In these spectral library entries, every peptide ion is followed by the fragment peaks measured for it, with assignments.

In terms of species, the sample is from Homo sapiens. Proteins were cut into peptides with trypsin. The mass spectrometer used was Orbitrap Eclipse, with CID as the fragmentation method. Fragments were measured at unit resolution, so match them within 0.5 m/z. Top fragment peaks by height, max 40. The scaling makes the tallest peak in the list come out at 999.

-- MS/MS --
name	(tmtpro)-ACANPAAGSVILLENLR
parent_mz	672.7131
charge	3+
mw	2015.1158
mass/charge,Relative,ion
381.20,72,b5++
402.29,219,y3+
416.81,188,b6++
451.34,236,a2+
452.31,241,b7++
480.87,209,b8++
515.40,427,b9-H2O++
522.42,71,a3+
524.42,119,b9++
531.32,550,y4+
532.30,86,
550.56,79,
564.73,999,b10-H2O++
565.34,308,
573.94,278,b10++
615.55,81,
627.30,60,y5-NH3+
630.43,979,b11++
637.17,59,
644.34,453,y5+
645.32,111,y5+ isotope
654.34,145,
655.28,191,
660.75,76,
663.53,58,
664.37,77,b4+
686.85,567,b12++
687.47,185,
697.02,98,
743.38,606,b13++ or b5-H2O+
744.01,308,
747.59,88,
757.43,279,y6+
758.45,84,y6+ isotope
774.02,293,
808.08,236,b14++
870.54,566,y7+
871.53,156,y7+ isotope
921.63,304,b16++
1113.69,68,y10+
Assignment confidence: near certain

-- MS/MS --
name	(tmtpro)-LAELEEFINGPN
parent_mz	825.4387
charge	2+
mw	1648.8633
mass/charge,Relative,ion
287.11,95,y3+
384.17,139,y4-NH3+
401.19,202,y4+
451.31,120,
497.23,126,y5-NH3+
514.30,87,y5+
568.98,118,
580.35,122,
581.30,77,
625.42,178,
661.35,113,y6+
704.43,84,
705.62,121,
711.07,220,
718.59,99,
731.48,79,b4+
754.59,76,
775.62,79,
784.12,121,
790.46,142,y7+
797.34,122,
803.92,72,
807.35,325,
808.28,274,
816.36,129,prec-H2O++
833.71,125,
860.50,118,b5+
947.77,134,
989.53,212,b6+
1115.81,128,
1136.64,413,b7+
1137.61,93,b7+ isotope
1249.71,999,b8+
1250.69,294,b8+ isotope
1363.73,385,b9+
1364.71,125,b9+ isotope
1402.78,149,b10-H2O+
1403.83,76,
1420.78,294,b10+
1421.81,92,b10+ isotope
Assignment confidence: near certain

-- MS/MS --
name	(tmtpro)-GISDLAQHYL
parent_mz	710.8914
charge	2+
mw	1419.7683
mass/charge,Relative,ion
432.17,122,y3+
451.31,428,
452.32,120,
541.99,52,
549.89,179,
552.36,69,
554.91,63,
563.90,756,b8++
565.05,65,
609.44,48,
629.35,120,
631.44,218,y5+
645.41,999,b9++
647.50,47,
654.32,67,
664.58,45,
665.47,51,
666.56,71,
677.38,224,b4+
678.55,51,b4+ isotope
682.39,147,
688.61,52,
691.24,59,
692.67,73,
693.42,100,
701.71,78,
702.47,52,
744.49,106,y6+
778.48,50,
784.33,122,
790.46,130,b5+
818.60,55,
831.10,460,
832.05,96,
840.11,136,
841.03,113,
861.55,143,b6+
868.40,44,
989.56,531,b7+
990.50,93,b7+ isotope
Assignment confidence: near certain